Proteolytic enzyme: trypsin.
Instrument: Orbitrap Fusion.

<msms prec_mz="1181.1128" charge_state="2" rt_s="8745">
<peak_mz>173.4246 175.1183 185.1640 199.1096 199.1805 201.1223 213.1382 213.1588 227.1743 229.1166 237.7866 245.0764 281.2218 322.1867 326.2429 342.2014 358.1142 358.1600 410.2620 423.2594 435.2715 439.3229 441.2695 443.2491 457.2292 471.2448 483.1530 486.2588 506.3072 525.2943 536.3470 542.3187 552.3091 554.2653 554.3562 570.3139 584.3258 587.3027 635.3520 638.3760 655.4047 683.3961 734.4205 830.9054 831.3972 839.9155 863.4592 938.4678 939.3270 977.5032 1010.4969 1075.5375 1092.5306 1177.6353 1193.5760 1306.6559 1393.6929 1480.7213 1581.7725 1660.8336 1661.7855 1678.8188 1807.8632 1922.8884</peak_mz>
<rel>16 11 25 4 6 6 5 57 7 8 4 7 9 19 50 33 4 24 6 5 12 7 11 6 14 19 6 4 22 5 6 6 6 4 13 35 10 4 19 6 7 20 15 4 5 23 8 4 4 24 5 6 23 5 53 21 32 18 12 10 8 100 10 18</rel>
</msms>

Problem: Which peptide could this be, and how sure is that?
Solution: LVILDEPTSSLTDNEVEALFR
How sure: confident, 99%

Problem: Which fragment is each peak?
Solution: 1678.8188 y_15+ | 213.1588 b_2+ | 1193.5760 y_10+ | 326.2429 b_3+ | 342.2014 ILD internal | 1393.6929 y_12+ | 185.1640 a_2+ | 977.5032 y_8+ | 358.1600 LDE internal | 839.9155 y_15++ | 1092.5306 y_9+ | 506.3072 y_4+ | 1306.6559 y_11+ | 683.3961 b_6+ | 635.3520 y_5+ | 471.2448 ILDE internal | 322.1867 y_2+ | 1922.8884 y_17+ | 1480.7213 y_13+ | 734.4205 y_6+ | 554.3562 b_5+ | 1581.7725 y_14+ | 435.2715 y_3+ | 441.2695 VILD internal | 175.1183 y_1+ | 1807.8632 y_16+ | 1661.7855 y_15-NH3+ | 229.1166 LD internal | 863.4592 y_7+ | 227.1743 IL internal | 439.3229 b_4+ | 655.4047 a_6+ | 245.0764 DE internal | 536.3470 b_5-H2O+ | 201.1223 SL internal | 199.1805 IL-CO internal | 831.3972 y_15-NH3++ | 830.9054 y_15-H2O++ | 587.3027 PTSSLT internal

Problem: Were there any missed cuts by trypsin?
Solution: It has none.